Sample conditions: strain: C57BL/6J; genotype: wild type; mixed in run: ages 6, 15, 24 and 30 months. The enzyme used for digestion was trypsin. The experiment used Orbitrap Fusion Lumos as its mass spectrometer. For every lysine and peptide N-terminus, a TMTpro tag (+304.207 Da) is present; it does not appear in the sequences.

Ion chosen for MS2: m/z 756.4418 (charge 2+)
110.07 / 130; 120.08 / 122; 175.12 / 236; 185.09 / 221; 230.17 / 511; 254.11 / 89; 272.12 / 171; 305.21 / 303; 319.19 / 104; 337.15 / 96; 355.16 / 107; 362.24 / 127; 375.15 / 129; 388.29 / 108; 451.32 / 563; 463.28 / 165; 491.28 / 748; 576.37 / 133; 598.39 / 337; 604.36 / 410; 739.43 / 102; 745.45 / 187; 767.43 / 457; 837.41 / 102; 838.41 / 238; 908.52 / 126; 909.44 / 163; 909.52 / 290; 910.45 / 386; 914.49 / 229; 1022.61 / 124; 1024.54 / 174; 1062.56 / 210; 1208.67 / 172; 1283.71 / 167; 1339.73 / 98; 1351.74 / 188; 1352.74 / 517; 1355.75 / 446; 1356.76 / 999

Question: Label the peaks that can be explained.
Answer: b2 = 491.28; y1 = 451.32; b4 = 767.43; b3 = 604.36; y2 = 598.39; whole tag = 305.21; b5 = 914.49; y3 = 745.45; a2 = 463.28; a3 = 576.37; b1 = 362.24; y4 = 908.52; F immonium = 120.08; a4 = 739.43

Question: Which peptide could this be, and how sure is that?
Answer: GEIYFFK
How sure: very strong, 99%

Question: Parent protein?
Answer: Neutrophil collagenase (Mmp8, O70138), residues 293 to 299.

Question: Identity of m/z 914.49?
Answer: m/z 914.49 = b5; the first 5 residues (GEIYF), charge 1+.